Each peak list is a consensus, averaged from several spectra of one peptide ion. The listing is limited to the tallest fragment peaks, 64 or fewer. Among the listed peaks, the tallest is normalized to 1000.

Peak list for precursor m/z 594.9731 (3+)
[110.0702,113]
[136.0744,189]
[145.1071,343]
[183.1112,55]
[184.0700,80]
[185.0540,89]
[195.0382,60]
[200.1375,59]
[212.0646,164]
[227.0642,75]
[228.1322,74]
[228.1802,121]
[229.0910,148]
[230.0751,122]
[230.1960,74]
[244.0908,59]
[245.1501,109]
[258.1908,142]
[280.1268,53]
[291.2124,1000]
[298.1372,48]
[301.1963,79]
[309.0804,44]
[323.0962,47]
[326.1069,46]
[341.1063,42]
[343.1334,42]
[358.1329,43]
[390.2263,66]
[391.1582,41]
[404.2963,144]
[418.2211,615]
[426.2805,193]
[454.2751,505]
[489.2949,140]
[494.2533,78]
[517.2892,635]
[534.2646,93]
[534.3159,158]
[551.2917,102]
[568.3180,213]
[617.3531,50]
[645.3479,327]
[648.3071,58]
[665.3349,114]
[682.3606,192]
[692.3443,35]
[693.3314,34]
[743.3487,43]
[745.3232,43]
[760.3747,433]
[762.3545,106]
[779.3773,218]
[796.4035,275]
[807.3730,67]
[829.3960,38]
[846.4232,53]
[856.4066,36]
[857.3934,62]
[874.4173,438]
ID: [iTRAQ4plex]-LC[Carbamidomethyl]VQDNINNNYK[iTRAQ4plex]
Estimated confidence: very high, 99%
Modified residues: an iTRAQ 4-plex tag on the N-terminus, carbamidomethylation on C2 and an iTRAQ 4-plex tag on K12
Backbone bonds with an ion: 11 of 11
Assigned peaks: 291.2124 y1; 454.2751 y2; 568.3180 y3; 682.3606 y4; 796.4035 y5; 258.1908 b1; 418.2211 b2; 517.2892 b3; 645.3479 b4; 760.3747 b5; 874.4173 b6; 551.2917 y3-17; 665.3349 y4-17; 779.3773 y5-17; 743.3487 b5-17; 856.4066 b6-18; 857.3934 b6-17; 230.1960 a1; 390.2263 a2; 489.2949 a3; 617.3531 a4; 846.4232 a6; 200.1375 internal-VQ-28; 228.1322 internal-VQ; 229.0910 internal-NN; 230.0751 internal-DN; 244.0908 internal-QD; 343.1334 internal-NNN; 358.1329 internal-QDN; 136.0744 imm(Y); 145.1071 intact tag

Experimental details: The origin of the sample is Plasmodium falciparum. Ion dissociation was performed by HCD.